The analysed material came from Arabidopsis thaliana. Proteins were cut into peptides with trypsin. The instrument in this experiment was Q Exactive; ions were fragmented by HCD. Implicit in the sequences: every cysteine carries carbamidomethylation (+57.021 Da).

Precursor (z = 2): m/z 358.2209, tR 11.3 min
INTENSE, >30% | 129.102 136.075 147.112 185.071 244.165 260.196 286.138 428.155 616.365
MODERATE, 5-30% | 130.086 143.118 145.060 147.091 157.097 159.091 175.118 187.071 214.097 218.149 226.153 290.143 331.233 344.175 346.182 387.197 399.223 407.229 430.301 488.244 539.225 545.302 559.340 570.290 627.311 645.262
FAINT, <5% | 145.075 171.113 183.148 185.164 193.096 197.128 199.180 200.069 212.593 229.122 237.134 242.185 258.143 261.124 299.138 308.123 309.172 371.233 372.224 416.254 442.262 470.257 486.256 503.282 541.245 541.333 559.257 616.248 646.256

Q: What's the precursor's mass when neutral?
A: 714.427 Da; that is (m/z − 1.00728) times 2.

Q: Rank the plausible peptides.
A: VGEVIAK (0.99)

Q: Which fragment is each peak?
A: 147.112 y1, 218.149 y2, 331.233 y3, 430.301 y4, 559.340 y5, 616.365 y6, 157.097 b2, 286.138 b3, 130.086 y1-NH3, 541.333 y5-H2O, 129.102 a2, 258.143 a3, 399.223 int. GEVI

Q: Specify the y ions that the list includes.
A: y1, y2, y3, y4, y5 and y6.

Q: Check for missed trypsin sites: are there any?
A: Missed sites: 0.

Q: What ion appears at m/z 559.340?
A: m/z 559.340 = y5; the last 5 residues (EVIAK), charge 1+.